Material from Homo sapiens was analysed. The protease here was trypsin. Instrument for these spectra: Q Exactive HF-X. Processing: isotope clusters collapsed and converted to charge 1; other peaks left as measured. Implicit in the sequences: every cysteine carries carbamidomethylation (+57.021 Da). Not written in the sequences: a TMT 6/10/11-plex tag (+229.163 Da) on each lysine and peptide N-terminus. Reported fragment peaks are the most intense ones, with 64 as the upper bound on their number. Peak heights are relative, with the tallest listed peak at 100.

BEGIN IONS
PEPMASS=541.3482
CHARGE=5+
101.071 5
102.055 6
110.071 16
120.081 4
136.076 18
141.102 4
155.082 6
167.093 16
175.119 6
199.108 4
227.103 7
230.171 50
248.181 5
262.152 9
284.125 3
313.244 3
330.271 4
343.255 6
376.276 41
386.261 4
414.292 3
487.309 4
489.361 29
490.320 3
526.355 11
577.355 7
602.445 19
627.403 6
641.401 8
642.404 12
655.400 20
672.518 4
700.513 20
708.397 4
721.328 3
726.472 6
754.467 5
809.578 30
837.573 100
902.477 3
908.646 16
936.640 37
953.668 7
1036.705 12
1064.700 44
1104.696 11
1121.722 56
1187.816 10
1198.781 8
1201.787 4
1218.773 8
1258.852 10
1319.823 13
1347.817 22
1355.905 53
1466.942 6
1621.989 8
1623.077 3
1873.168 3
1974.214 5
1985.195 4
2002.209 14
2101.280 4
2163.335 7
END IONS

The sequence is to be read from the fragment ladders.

Charge 5+ and m/z 541.3482 put the neutral mass of the precursor at 2701.705 Da.

Start at 19.018 (water plus a proton) and follow the y series from the C-terminus:
y1 376.276: +357.258 = K(+229.16)
y2 489.361: +113.085 = L/I
y3 602.445: +113.084 = L/I
y? 1187.816: +585.371 = a gap (residues unknown)
y? 1258.852: +71.036 = A
y? 1355.905: +97.053 = P
From the last y ion to the whole peptide (MH+): 1346.81 = a gap (residues unknown)

Stepping through the b ions from the N-terminus, beginning from a proton (1.007):
b1 343.255: +342.248 = L/I with the terminal +229.16
b2 700.513: +357.258 = K(+229.16)
b3 837.573: +137.060 = H
b4 936.640: +99.067 = V
b5 1064.700: +128.060 = Q
b6 1121.722: +57.022 = G
b7 1218.773: +97.051 = P
b8 1347.817: +129.044 = E
b? 1873.168: +525.351 = a gap (residues unknown)
b? 2002.209: +129.041 = E
b? 2101.280: +99.071 = V
Difference between MH+ less water and the last b ion: 583.42 = a gap (residues unknown)

From b 1873.168, y 1187.816 and the neutral mass: 357.26 = K(+229.16)

The spectrum is assigned to LKHVQGPEPAKEVLLK, calculated mass 2701.703 Da. Note that the steps do not separate L from I.

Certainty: 0.99
Fragment ions: [(376.276, "y1"), (489.361, "y2"), (602.445, "y3"), (1187.816, "y6"), (1258.852, "y7"), (1355.905, "y8"), (343.255, "b1"), (700.513, "b2"), (837.573, "b3"), (936.640, "b4"), (1064.700, "b5"), (1121.722, "b6"), (1218.773, "b7"), (1347.817, "b8"), (1873.168, "b11"), (2002.209, "b12"), (2101.280, "b13"), (1466.942, "y9-H2O"), (1621.989, "y11-NH3"), (1104.696, "b6-NH3"), (1985.195, "b12-NH3"), (672.518, "a2"), (809.578, "a3"), (908.646, "a4"), (1036.705, "a5"), (1319.823, "a8"), (1974.214, "a12"), (155.082, "int GP"), (199.108, "int PE-CO"), (227.103, "int PE"), (284.125, "int GPE"), (487.309, "int KE"), (526.355, "int PAK"), (655.400, "int EPAK"), (754.467, "int PAKEV"), (101.071, "imm. Q"), (102.055, "imm. E"), (110.071, "imm. H"), (230.171, "whole tag")]